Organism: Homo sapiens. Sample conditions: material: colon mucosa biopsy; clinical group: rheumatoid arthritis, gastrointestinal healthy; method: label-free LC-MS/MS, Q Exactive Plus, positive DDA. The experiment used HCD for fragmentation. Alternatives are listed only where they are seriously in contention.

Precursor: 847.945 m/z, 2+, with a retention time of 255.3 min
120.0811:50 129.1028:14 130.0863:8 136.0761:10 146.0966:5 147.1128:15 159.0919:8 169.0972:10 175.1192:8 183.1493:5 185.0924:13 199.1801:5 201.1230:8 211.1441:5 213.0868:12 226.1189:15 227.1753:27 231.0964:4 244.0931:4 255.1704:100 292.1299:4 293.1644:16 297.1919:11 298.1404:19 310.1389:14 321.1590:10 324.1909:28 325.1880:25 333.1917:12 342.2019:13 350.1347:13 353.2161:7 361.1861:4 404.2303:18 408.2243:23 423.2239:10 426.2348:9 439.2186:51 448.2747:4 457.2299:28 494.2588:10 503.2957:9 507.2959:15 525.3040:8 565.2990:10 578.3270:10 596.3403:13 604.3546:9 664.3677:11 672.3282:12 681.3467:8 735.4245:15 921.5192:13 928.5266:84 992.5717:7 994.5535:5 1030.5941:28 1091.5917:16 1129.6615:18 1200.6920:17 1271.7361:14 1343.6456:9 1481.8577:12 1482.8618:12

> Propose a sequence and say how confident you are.
[Acetyl]-LVSDFYPGAVTVAWK
Estimated confidence: 99%

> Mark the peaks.
147.11 [y(1)]; 333.19 [y(2)]; 404.23 [y(3)]; 503.30 [y(4)]; 928.53 [y(9)]; 1091.59 [y(10)]; 255.17 [b(2)]; 342.20 [b(3)]; 457.23 [b(4)]; 129.10 [y(1)-H2O]; 130.09 [y(1)-NH3]; 324.19 [b(3)-H2O]; 439.22 [b(4)-H2O]; 227.18 [a(2)]; 201.12 [int VT]; 226.12 [int PGA]; 325.19 [int PGAV]; 350.13 [int SDF]; 426.23 [int PGAVT]; 525.30 [int PGAVTV]; 120.08 [immonium F]; 136.08 [immonium Y]; 159.09 [immonium W]

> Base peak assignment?
m/z 255.1704 is due to b(2), that is, the first 2 residues (LV), charge 1+.